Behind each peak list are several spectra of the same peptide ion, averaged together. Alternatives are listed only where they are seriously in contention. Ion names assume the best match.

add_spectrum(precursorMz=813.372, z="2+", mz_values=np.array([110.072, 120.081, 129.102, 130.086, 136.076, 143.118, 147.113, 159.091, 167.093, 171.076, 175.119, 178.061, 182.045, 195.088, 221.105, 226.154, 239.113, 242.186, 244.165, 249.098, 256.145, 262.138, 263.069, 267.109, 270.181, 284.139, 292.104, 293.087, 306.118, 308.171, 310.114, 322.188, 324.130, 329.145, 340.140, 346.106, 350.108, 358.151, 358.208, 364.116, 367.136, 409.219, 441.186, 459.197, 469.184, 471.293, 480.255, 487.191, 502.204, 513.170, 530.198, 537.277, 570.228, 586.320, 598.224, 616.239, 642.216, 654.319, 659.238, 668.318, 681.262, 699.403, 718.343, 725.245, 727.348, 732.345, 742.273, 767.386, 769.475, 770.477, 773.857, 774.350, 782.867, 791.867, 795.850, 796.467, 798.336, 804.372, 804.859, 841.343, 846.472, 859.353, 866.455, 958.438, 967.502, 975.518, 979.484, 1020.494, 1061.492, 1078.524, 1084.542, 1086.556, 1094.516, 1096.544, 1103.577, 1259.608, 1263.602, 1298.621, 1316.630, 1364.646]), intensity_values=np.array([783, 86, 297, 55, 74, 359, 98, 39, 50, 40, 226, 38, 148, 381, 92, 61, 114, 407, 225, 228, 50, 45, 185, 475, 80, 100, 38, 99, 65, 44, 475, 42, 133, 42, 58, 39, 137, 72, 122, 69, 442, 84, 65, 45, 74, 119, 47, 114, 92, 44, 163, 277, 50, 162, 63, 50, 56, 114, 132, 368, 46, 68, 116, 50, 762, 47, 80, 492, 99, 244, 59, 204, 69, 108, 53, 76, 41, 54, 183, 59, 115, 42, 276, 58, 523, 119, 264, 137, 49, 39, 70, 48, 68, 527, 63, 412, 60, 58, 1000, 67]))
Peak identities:
y1 +R	175.119
y2 +F	322.188
y3 +S	409.219
y4 +A	480.255
y5 +G	537.277
y6 +M	668.318
y7 +V	767.386
y8 +V	866.455
y9 +T	967.502
y10 +E	1096.544
y11 +Y	1259.608
y12 +G	1316.630
y13 2+ +H	727.348
b2 +[Carbamyl]-EH	310.114
b3 +G	367.136
b4 +Y	530.198
b5 +E	659.238
b7 +TV	859.353
y10-H2O	1078.524
y12-H2O	1298.621
y13-H2O 2+	718.343
b2-H2O	292.104
b6-H2O	742.273
b7-H2O	841.343
a4	502.204
precursor-H2O 2+	804.372
precursor-NH3 2+	804.859
internal HG-CO	167.093
internal HG	195.088
internal HGY	358.151
internal HGYE	487.191
immonium H	110.072
immonium F	120.081
immonium Y	136.076
Best candidate: [Carbamyl]-EHGYETVVMGASFR
Estimated confidence: 99%
Close rivals: none
PTMs: carbamylation on the N-terminus
Chemical formula: C70H104N20O23S
Theoretical neutral mass: 1624.7304 Da
Explained intensity: 55%
Bond coverage: 13 of 13
Source protein: Transaldolase B (talB, P0A870)
Order taken from the database: none

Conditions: The sample is from Escherichia coli. The fragmentation method was HCD.